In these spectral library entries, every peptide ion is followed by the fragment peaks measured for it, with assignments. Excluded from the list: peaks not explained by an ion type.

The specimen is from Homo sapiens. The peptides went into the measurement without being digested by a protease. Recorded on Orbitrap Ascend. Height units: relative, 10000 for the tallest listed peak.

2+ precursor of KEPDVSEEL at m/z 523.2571
132.102 2795 (y1), 187.108 244 (int. VS), 189.087 435 (int. SE-CO), 199.072 506 (int. SE-H2O)
213.087 1052 (int. PD), 217.082 961 (int. SE), 240.134 1482 (b2-H2O), 241.082 601 (int. EE-H2O)
243.134 5078 (y2-H2O), 258.145 622 (b2), 259.093 586 (int. EE), 261.145 453 (y2)
312.156 1489 (int. PDV), 319.661 291 (b6-H2O^2), 328.114 296 (int. SEE-H2O), 346.125 994 (int. SEE)
372.177 191 (y3-H2O), 384.181 278 (b7-H2O^2), 399.188 553 (int. PDVS), 441.200 345 (int. EPDV)
452.214 282 (b4-H2O), 459.209 234 (y4-H2O), 470.225 754 (b4), 477.220 263 (y4)
528.230 1097 (int. PDVSE), 541.297 184 (a5), 551.282 409 (b5-H2O), 569.294 3564 (b5)
638.315 1311 (b6-H2O), 656.325 1764 (b6), 657.273 1372 (int. PDVSEE), 757.374 629 (a7)
767.357 790 (b7-H2O), 768.343 432 (b7-NH3), 770.365 207 (y7-H2O), 785.369 6924 (b7)
788.366 805 (y7), 886.418 842 (a8), 896.401 1190 (b8-H2O), 897.389 560 (b8-NH3)
914.412 10000 (b8)
Certainty: 99%

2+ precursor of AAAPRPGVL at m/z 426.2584
115.087 1689 (a2), 132.102 811 (y1), 141.102 626 (int. AP-CO), 143.081 1119 (b2)
169.097 389 (int. AP), 214.118 199 (b3), 254.162 575 (int. PR), 355.220 196 (y7^2)
385.244 437 (y4), 507.305 524 (int. PRPGV), 541.345 237 (y5), 621.347 374 (b7)
638.398 10000 (y6), 692.422 998 (a8), 709.435 4956 (y7), 720.419 833 (b8)
763.442 191 (y8-NH3), 780.473 1104 (y8)
Certainty: 99%

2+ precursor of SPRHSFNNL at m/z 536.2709
110.071 660 (immonium H), 120.081 1524 (immonium F), 132.102 831 (y1), 229.119 698 (y2-NH3)
246.144 737 (y2), 360.189 455 (y3), 462.212 1378 (b8-NH3^2), 470.722 5314 (b8^2)
478.252 812 (b4), 527.266 2524 (parent-H2O^2), 565.284 1284 (b5), 684.359 660 (a6)
712.352 1929 (b6), 826.397 10000 (b7), 940.442 791 (b8), 1071.537 9158 (parent)
Certainty: 99%

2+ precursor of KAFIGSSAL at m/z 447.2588
120.081 2874 (immonium F), 132.102 5185 (y1), 203.139 2263 (y2), 347.209 1248 (b3)
432.299 643 (a4), 460.293 1937 (b4), 517.313 815 (b5), 586.334 1544 (b6-H2O)
604.345 663 (b6), 673.367 5407 (b7-H2O), 691.380 4981 (b7), 734.419 1698 (a8)
744.406 3259 (b8-H2O), 762.414 10000 (b8)
Certainty: 99%